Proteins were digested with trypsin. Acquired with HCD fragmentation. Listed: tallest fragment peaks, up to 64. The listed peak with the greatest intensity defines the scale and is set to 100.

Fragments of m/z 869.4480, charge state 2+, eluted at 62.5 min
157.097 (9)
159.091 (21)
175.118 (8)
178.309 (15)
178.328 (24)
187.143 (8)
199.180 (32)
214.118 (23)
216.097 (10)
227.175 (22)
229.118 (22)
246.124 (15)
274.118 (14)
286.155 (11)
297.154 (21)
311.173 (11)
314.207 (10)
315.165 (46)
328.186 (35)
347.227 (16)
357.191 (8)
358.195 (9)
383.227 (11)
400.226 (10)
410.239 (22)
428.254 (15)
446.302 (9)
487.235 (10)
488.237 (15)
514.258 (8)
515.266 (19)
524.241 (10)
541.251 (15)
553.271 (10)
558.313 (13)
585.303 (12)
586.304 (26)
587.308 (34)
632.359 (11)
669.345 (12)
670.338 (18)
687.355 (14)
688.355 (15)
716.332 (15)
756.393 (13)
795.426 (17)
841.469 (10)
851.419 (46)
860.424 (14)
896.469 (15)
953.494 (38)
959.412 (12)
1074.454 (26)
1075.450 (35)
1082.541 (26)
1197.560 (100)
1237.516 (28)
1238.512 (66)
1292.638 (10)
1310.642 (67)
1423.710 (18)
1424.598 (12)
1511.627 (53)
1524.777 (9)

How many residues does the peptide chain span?
16 residues.

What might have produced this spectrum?
VNTLIDEGTYADVTVK, confident

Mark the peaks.
214.118 (b2) | 297.154 (b3-H2O) | 315.165 (b3) | 347.227 (y3) | 410.239 (b4-H2O) | 428.254 (b4) | 446.302 (y4) | 632.359 (y6) | 795.426 (y7) | 896.469 (y8) | 953.494 (y9) | 1082.541 (y10) | 1197.560 (y11) | 1292.638 (y12-H2O) | 1310.642 (y12) | 1423.710 (y13) | 1524.777 (y14)

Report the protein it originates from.
Phosphatidylglycerol/phosphatidylinositol transfer protein (RHTO0S_04e10792g, A0A061AYN5, Rhodotorula toruloides), residues 97 to 112 (not unique: other genes encoding it, 1).